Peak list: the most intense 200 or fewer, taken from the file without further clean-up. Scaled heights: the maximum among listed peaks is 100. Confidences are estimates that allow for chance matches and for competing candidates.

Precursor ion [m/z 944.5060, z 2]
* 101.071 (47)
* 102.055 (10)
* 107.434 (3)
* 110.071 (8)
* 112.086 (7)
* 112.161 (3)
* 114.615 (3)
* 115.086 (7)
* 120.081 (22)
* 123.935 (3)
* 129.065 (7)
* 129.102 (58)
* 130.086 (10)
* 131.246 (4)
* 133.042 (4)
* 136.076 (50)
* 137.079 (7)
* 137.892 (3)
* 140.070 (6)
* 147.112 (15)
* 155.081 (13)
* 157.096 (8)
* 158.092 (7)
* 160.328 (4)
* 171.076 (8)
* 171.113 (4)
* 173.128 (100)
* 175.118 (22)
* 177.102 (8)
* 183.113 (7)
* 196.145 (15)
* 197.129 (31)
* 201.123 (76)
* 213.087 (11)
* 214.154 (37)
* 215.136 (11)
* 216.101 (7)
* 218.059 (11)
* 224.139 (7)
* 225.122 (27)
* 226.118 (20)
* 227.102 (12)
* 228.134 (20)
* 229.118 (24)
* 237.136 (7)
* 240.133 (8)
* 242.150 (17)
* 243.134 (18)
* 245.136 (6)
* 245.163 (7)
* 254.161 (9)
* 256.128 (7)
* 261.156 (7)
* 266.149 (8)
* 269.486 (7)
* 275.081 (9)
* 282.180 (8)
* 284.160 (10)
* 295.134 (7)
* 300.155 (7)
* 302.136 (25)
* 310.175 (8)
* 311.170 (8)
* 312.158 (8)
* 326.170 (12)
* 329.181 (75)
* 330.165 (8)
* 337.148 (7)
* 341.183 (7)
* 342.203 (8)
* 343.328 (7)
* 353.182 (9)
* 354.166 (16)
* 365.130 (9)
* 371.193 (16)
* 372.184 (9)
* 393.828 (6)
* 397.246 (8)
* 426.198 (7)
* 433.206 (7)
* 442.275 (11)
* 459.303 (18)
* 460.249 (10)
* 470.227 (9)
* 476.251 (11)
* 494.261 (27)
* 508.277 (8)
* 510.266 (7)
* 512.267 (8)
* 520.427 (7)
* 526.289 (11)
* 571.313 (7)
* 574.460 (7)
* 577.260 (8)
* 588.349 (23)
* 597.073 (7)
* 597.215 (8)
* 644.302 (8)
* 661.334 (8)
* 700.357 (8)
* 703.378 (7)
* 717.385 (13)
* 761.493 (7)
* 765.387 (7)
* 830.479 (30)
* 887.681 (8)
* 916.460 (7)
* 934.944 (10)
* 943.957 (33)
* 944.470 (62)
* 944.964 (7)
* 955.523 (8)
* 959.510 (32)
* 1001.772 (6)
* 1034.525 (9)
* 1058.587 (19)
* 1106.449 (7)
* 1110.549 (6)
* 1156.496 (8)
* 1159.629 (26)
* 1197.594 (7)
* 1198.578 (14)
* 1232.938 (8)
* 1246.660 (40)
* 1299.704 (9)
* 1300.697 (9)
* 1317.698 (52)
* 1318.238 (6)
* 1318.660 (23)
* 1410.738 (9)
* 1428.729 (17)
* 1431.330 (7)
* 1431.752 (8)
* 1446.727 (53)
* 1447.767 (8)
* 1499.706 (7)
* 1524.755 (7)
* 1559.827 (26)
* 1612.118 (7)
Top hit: TVQIEASTVEIEERGVK
Reliability: confident
Alternative assignments: -
Theoretical neutral mass: 1886.9949 Da
Error: +1.3 ppm
Neutral mass: 1886.997 Da
Order taken from the database: T1-V2, R14-V16
Identified fragments: 173.13 is a(2)+; 201.12 is b(2)+; 329.18 is b(3)+; 129.10 is y(1)-H2O+; 1446.73 is y(13)+; 1317.70 is y(12)+; 101.07 is imm(Q); 1246.66 is y(11)+; 214.15 is int. QI-CO; 959.51 is y(8)+; 830.48 is y(7)+; 225.12 is int. IE-H2O; 1559.83 is y(14)+; 1159.63 is y(10)+; 229.12 is int. VE; 588.35 is y(5)+; 228.13 is int. VQ; 1058.59 is y(9)+; 243.13 is int. IE; 459.30 is y(4)+; 1428.73 is y(13)-H2O+; 242.15 is int. QI; 371.19 is int. QIE; 147.11 is y(1)+; 717.39 is y(6)+; 442.28 is y(4)-NH3+; 215.14 is int. IE-CO; 130.09 is y(1)-NH3+; 102.06 is imm(E); 1299.70 is y(12)-H2O+; 1300.70 is y(12)-H2O+ iso1; 353.18 is int. QIE-H2O; 700.36 is y(6)-NH3+; 342.20 is int. VEI; 157.10 is int. GV; 312.16 is b(3)-NH3+; 330.17 is int. TVE; 311.17 is b(3)-H2O+; 112.09 is imm(R-NH3); 183.11 is b(2)-H2O+; 571.31 is b(5)+

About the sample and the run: Experimental condition: run type: standard. MS/MS fragmentation: HCD. No biological sample was used; the peptides were synthesised.